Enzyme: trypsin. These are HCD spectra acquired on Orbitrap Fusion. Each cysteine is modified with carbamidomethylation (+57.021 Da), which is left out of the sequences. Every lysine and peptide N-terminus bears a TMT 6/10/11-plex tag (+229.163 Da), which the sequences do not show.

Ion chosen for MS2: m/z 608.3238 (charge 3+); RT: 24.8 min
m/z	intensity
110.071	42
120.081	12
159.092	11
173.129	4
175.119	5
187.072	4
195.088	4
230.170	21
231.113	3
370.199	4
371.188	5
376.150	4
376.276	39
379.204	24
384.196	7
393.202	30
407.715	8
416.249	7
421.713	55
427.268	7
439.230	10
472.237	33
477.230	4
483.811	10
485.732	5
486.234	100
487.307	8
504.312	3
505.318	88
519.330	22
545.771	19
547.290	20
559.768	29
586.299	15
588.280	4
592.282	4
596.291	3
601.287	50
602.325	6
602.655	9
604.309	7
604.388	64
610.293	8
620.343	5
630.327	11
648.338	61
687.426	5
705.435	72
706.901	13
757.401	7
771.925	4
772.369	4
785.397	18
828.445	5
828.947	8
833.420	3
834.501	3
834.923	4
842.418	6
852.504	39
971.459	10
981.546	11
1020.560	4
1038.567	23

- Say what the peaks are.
  immonium H at 110.071, immonium F at 120.081, immonium W at 159.092, GE internal at 187.072, HG internal at 195.088, whole tag at 230.170, y1 at 376.276, b4-H2O^2+ at 384.196, b4^2+ at 393.202, b1 at 416.249, b5^2+ at 421.713, b6-H2O^2+ at 477.230, b6^2+ at 486.234, y2-H2O at 487.307, y2 at 505.318, b2 at 547.290, b7^2+ at 559.768, b8-H2O^2+ at 601.287, p-H2O^3+ at 602.325, p-H2O^3+ 13C at 602.655, y3 at 604.388, b8^2+ at 610.293, a3 at 620.343, b3-H2O at 630.327, b3 at 648.338, y4-H2O at 687.426, y4 at 705.435, a4 at 757.401, b4 at 785.397, b5 at 842.418, y5 at 852.504, b6 at 971.459, y6 at 981.546, y7-H2O at 1020.560, y7 at 1038.567

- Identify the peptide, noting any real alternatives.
  1. WMTHGEFTVEK, 99%

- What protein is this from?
  A-kinase anchor protein 14 (AKAP14, Q86UN6), residues 67 to 77.

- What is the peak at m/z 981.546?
  The signal at m/z 981.546 is annotated y6: the last 6 residues (EFTVEK), charge 1+.

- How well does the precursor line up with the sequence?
  The m/z calculates to 608.3236, so the error is +0.3 ppm.